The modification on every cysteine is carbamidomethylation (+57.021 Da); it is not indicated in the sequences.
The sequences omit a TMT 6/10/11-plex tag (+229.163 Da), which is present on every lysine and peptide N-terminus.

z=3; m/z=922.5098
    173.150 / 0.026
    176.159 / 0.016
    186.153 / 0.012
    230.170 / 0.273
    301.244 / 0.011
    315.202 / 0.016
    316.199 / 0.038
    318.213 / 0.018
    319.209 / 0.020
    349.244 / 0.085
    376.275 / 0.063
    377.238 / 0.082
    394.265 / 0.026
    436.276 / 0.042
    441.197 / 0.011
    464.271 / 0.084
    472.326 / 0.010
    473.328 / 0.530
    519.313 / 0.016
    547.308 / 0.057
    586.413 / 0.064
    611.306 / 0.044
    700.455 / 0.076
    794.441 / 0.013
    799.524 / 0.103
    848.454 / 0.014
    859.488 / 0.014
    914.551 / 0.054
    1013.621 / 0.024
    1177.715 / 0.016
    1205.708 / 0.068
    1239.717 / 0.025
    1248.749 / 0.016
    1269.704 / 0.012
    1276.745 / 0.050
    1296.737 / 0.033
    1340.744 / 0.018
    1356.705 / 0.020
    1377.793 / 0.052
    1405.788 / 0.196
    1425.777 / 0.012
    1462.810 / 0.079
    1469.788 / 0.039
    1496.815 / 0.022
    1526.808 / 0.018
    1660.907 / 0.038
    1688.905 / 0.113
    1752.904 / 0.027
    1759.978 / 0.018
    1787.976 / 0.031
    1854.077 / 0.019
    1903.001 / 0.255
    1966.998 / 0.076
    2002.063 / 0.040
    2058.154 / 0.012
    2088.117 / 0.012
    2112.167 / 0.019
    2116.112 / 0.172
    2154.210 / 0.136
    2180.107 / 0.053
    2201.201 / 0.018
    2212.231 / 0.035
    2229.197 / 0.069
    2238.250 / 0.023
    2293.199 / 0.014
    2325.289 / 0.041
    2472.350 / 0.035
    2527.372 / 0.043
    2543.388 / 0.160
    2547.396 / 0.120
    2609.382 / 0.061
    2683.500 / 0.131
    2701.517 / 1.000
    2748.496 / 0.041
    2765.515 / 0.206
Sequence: FSM[+15.9949]PGFKAEGPEVDVNLPK (99%)
Molecular formula: C118[13C]12H204N25[15N]3O35S | Theoretical neutral mass: 2764.5078 Da | Error: -0.1 ppm | Matched intensity: 60% | Bond coverage: 16 of 18 | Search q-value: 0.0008 | Observed mass: 2764.508 Da
Marked peaks: {"230.170": "cleaved tag", "349.244": "a1", "376.275": "y1", "377.238": "b1", "436.276": "a2", "441.197": "int. PEVD", "464.271": "b2", "473.328": "y2", "547.308": "b3-CH4SO", "586.413": "y3", "611.306": "b3", "700.455": "y4", "799.524": "y5", "848.454": "b6-CH4SO", "859.488": "int. PGFKAE", "914.551": "y6", "1013.621": "y7", "1205.708": "b7-CH4SO", "1239.717": "y9", "1269.704": "b7", "1276.745": "b8-CH4SO", "1296.737": "y10", "1340.744": "b8", "1405.788": "b9-CH4SO", "1425.777": "y11", "1462.810": "b10-CH4SO", "1469.788": "b9", "1496.815": "y12", "1526.808": "b10", "1688.905": "b12-CH4SO", "1752.904": "b12", "1787.976": "b13-CH4SO", "1854.077": "y13", "1903.001": "b14-CH4SO", "1966.998": "b14", "2002.063": "b15-CH4SO", "2058.154": "y15", "2116.112": "b16-CH4SO", "2180.107": "b16", "2229.197": "b17-CH4SO", "2238.250": "y17-CH4SO", "2293.199": "b17", "2325.289": "y18-CH4SO", "2765.515": "precursor"}

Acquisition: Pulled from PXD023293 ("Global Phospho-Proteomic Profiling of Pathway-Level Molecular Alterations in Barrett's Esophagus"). The material is from Homo sapiens. The sample: material: esophageal biopsy; multiplexed: Barrett's esophagus, paired adjacent normal and non-Barrett's control biopsies. The digestion used trypsin. Instrument | Q Exactive HF-X. Fragment peaks have been charge-reduced to 1+ wherever their charge could be determined.